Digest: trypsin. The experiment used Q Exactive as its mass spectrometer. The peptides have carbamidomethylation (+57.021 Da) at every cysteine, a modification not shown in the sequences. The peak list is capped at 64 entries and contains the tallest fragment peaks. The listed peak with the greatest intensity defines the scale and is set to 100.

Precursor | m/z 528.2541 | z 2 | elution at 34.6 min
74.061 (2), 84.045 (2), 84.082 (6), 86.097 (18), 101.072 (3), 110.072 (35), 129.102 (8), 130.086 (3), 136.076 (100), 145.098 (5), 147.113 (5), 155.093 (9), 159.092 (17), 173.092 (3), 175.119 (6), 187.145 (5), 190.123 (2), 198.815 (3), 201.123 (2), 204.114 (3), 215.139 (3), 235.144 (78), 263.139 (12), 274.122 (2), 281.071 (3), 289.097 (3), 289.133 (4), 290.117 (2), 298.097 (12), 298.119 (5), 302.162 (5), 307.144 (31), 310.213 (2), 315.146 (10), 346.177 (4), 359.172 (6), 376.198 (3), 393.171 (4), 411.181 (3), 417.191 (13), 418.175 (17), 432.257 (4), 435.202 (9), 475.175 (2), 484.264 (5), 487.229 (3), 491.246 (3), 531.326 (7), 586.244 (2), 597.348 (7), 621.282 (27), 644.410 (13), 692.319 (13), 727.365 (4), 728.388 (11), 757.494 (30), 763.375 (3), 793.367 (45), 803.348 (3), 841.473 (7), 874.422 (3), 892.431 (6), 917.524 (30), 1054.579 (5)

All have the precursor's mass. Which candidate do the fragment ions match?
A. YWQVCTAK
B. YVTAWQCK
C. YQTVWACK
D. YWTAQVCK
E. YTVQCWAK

Which one? B, YVTAWQCK. Compare the matched b and y ions: 2 for A, 8 for B, 4 for C, 3 for D and 3 for E.

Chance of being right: 0.99
Fragment assignments:
imm. T	74.061
imm. Q-NH3	84.045
imm. K-NH3	84.082
imm. Q	101.072
y1-H2O	129.102
y1-NH3	130.086
imm. Y	136.076
int(TA-CO)	145.098
y1	147.113
imm. W	159.092
int(TA)	173.092
int(VT)	201.123
a2	235.144
b2	263.139
int(QC)	289.097
y2-H2O	289.133
y2-NH3	290.117
y2	307.144
int(WQ)	315.146
b3-H2O	346.177
int(TAW)	359.172
y3-H2O	417.191
y3-NH3	418.175
y3	435.202
int(WQC)	475.175
int(TAWQ)	487.229
y4	621.282
y5	692.319
y6	793.367
y7-H2O	874.422
y7	892.431